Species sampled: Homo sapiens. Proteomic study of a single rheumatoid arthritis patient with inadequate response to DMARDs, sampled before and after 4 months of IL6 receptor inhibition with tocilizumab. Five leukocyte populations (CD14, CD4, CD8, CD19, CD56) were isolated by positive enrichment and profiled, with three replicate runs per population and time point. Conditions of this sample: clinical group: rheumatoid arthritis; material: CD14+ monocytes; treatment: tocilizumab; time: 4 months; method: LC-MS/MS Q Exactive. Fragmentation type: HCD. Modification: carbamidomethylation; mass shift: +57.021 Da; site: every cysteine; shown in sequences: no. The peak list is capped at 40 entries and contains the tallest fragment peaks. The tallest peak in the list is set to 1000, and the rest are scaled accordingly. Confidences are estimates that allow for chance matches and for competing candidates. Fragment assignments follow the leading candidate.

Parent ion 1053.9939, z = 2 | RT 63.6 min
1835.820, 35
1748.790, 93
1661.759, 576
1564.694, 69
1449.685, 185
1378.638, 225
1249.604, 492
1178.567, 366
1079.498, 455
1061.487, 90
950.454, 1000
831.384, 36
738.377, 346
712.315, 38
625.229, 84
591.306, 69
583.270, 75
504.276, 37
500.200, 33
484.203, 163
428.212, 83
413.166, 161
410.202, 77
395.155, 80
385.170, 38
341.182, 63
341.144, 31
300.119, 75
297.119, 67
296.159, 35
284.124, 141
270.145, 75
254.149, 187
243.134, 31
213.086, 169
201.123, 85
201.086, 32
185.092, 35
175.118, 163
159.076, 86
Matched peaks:
175.118: y1
504.276: y4
591.306: y5
738.377: y6
950.454: y8
1079.498: y9
1178.567: y10
1249.604: y11
1378.638: y12
1449.685: y13
1564.694: y14
1661.759: y15
831.384: y15++
1748.790: y16
1835.820: y17
159.076: b2
1061.487: y9-H2O
254.149: b3-H2O
341.182: b4-H2O
428.212: b5-H2O
185.092: SP internal
201.086: AE internal
201.123: SL internal
213.086: PD internal
243.134: IE internal
284.124: PDA internal
300.119: SPD internal
413.166: PDAE internal
484.203: PDAEA internal
583.270: PDAEAV internal
Peptide call: ASLSSPDAEAVEPDFSSIER
Estimated confidence: 99%
Could also be: n/a
Modified residues: none | Mass error: -1.0 ppm | Cleavages seen: 15 of 19 | Protein: Inverted formin-2 (INF2, Q27J81) | Position in protein: 585-604 | Protein's organism: Homo sapiens | Observed mass: 2105.973 Da | Residues the ladder does not order: A1-S2, P13-D14, S17-E19